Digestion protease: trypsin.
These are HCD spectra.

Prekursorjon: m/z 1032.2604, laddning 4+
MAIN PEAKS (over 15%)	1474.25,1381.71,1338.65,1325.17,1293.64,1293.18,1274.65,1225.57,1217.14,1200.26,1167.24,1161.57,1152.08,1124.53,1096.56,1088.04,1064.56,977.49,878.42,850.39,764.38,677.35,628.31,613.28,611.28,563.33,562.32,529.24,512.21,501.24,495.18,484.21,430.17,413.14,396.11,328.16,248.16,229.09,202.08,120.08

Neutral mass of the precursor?
Using (m/z − 1.00728) × 4, the mass is 4125.012 Da.

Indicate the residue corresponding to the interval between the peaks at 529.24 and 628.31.
Delta = 99.07; match: valine (V) (residue mass 99.07).

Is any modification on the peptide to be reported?
Yes, it is modified: oxidation on M29 and deamidation on N33.

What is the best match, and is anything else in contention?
{"SNNNVVTSSFEGQITDIQPLDKGETLITM[Oxidation]VNSN[Deamidated]GKETK": "95%"}

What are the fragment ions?
- 529.24: b5
- 1096.56: y20(2+)
- 562.32: y5
- 1325.17: y24(2+)
- 430.17: b4
- 512.21: b5-NH3
- 1225.57: y11
- 878.42: y8
- 202.08: b2
- 1474.25: y27(2+)
- 1161.57: y11-CH4SO
- 413.14: b4-NH3
- 229.09: internal NN
- 1381.71: y25(2+)
- 501.24: a5
- 977.49: y9
- 677.35: y6
- 1152.08: y21-NH3(2+)
- 1064.56: y20-CH4SO(2+)
- 1274.65: y23(2+)
- 328.16: internal NNV
- 120.08: Imm-F
- 764.38: y7
- 1338.65: y12
- 611.28: b6-NH3
- 628.31: b6
- 248.16: y2
- 1124.53: y10
- 613.28: y11(2+)
- 1217.14: y22(2+)
- 1088.04: y20-NH3(2+)